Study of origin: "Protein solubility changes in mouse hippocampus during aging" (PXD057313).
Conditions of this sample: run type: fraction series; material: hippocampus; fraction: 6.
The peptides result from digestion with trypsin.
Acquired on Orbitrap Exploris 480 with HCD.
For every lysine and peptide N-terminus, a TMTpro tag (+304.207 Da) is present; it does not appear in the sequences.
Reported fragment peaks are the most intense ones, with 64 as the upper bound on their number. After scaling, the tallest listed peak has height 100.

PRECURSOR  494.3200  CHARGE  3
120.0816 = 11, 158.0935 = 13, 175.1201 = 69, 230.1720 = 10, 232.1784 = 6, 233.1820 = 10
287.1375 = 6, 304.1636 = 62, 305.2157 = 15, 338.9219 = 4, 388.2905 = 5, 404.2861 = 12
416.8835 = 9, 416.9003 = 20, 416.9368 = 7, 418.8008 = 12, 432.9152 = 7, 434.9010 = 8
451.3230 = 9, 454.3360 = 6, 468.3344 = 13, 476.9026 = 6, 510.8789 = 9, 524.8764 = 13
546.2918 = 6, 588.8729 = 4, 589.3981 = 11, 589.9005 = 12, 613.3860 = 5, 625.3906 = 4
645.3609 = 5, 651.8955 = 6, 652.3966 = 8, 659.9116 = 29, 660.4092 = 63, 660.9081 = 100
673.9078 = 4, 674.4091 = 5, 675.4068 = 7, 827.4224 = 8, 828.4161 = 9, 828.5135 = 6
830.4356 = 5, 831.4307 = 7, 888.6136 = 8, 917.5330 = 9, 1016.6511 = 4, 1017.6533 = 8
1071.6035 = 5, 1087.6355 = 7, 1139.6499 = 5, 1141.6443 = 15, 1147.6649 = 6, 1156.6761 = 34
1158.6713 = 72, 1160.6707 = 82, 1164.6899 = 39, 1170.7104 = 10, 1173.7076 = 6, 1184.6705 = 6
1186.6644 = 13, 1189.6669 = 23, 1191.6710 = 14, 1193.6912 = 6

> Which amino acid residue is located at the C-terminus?
R (arginine).

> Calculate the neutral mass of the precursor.
1479.938 Da, the result of (m/z minus 1.00728) times 3.

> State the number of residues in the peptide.
The peptide has 7 residues.

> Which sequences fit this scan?
VKVLEER
Assignment confidence: near certain, 98%

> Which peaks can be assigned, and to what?
158.0935 (y1-NH3); 175.1201 (y1); 287.1375 (y2-NH3); 304.1636 (y2); 305.2157 (cleaved tag); 404.2861 (b1); 418.8008 (b2++); 468.3344 (b3++); 524.8764 (b4++); 546.2918 (y4); 589.3981 (b5++); 589.9005 (b5++ iso1); 645.3609 (y5)

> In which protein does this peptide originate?
Nuclear mitotic apparatus protein 1 (Numa1, E9Q7G0), residues 1513 to 1519.

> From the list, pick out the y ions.
y1, y2, y4 and y5.

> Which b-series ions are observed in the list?
b1, b2, b3, b4 and b5.

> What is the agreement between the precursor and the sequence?
Theory gives m/z 494.3163; the error is then +7.5 ppm.